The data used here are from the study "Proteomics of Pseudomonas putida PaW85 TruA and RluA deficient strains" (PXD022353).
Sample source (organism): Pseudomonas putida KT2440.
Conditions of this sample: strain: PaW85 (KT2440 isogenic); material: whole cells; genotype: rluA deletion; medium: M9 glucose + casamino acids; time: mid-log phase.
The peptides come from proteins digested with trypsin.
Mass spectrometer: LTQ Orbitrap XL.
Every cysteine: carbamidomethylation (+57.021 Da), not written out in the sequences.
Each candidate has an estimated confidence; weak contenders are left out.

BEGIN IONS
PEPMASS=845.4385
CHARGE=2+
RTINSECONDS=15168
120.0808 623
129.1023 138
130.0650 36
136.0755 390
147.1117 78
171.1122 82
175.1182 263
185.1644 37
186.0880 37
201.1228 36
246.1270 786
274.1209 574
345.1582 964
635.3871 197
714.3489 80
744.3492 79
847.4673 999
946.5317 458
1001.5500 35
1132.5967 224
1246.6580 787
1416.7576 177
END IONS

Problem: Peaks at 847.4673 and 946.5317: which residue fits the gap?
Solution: The step is 99.0644; valine (V) has residue mass 99.0684 and matches it.

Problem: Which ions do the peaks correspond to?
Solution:
* 175.12 = y1
* 635.39 = y5
* 847.47 = y7
* 946.53 = y8
* 1246.66 = y10
* 1416.76 = y12
* 274.12 = b2
* 345.16 = b3
* 744.35 = b6
* 246.13 = a2
* 171.11 = internal AV
* 201.12 = internal SL
* 120.08 = imm F

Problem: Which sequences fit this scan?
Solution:
1) CIAVNWVPDIFSLR [99%]

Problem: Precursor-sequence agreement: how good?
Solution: The theoretical value, m/z 845.4427, yields a relative error of -5.0 ppm.

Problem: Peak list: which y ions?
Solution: y1, y5, y7, y8, y10 and y12.